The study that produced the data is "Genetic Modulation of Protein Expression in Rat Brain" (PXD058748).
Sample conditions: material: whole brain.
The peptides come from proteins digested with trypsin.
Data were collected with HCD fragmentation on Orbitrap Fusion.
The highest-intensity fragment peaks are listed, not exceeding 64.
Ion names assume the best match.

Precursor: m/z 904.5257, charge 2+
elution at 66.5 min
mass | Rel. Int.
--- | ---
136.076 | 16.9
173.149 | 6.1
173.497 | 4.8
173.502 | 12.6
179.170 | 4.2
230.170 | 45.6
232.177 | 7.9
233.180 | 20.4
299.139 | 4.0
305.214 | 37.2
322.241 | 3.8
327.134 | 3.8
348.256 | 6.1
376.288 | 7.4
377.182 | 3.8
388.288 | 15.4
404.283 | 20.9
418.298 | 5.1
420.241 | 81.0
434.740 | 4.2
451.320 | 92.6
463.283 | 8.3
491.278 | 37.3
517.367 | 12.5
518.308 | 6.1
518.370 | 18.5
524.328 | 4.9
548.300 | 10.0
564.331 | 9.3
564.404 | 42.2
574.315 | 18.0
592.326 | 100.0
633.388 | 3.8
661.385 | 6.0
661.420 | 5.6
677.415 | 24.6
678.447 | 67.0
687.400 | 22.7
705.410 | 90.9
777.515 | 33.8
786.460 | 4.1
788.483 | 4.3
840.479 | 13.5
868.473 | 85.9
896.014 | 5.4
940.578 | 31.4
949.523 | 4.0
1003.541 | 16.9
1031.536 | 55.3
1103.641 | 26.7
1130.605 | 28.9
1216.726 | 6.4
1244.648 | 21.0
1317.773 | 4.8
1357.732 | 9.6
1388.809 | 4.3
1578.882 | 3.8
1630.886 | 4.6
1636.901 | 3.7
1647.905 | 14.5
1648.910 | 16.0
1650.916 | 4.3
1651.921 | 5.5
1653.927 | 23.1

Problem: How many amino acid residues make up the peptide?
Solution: Residue count: 10.

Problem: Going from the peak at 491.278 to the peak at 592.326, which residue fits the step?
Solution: Measured gap 101.048 versus residue mass 101.048: a match to threonine (T).

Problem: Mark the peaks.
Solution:
451.320  y1 +K(+304.21)
564.404  y2 +L
678.447  y3 +N
777.515  y4 +V
940.578  y5 +Y
1103.641  y6 +Y
1216.726  y7 +I
1317.773  y8 +T
1388.809  y9 +A
420.241  b1 +(+304.21)-D
491.278  b2 +A
592.326  b3 +T
705.410  b4 +I
868.473  b5 +Y
1031.536  b6 +Y
1130.605  b7 +V
1244.648  b8 +N
1357.732  b9 +L
661.420  y3-17
574.315  b3-18
687.400  b4-18
463.283  a2
564.331  a3
677.415  a4
840.479  a5
1003.541  a6
896.014  p-17^2
299.139  int. YY-28
327.134  int. YY
377.182  int. YVN
136.076  immonium Y
305.214  whole tag

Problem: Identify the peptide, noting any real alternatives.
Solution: (+304.21)-DATIYYVNLK(+304.21) [confident]

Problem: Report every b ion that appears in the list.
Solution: b1, b2, b3, b4, b5, b6, b7, b8 and b9.

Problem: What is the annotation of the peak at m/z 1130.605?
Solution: m/z 1130.605: b7, the first 7 residues (DATIYYV), charge 1+.

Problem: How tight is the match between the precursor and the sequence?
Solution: Taking 904.5261 as the calculated m/z, the error equals -0.5 ppm.